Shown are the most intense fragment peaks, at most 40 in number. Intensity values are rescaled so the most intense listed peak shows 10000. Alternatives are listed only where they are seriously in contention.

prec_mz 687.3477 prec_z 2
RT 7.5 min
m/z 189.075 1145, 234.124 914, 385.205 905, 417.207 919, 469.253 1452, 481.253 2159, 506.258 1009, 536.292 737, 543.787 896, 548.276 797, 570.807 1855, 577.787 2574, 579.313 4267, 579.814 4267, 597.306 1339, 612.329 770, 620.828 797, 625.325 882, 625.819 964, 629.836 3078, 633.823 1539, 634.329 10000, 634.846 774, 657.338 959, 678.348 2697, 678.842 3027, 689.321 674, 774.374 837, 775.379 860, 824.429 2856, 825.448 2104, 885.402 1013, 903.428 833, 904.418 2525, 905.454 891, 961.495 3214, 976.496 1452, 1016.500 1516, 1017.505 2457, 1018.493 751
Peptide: DTPVHNLQAHNK, probability 0.99
Mods: none; Mass error: -2.8 ppm; Matched intensity: 47%; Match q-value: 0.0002
What each peak is: y10(2+) = 579.313, y10(2+) isotope = 579.814, y8 = 961.495, y11(2+) = 629.836, precursor-NH3(2+) = 678.842, y7 = 824.429, precursor-H2O(2+) = 678.348, y8(2+) = 481.253, y10-NH3(2+) = 570.807, y4 = 469.253, b9 = 976.496, y5 = 597.306, b8 = 905.454, b10-H2O(2+) = 548.276, y11-H2O(2+) = 620.828

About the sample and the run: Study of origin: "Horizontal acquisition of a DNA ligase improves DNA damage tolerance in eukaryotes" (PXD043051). The sample comes from Adineta vaga. Experimental condition: material: whole animal soluble protein extract. Digestion enzyme: trypsin. The spectra were recorded on timsTOF Pro.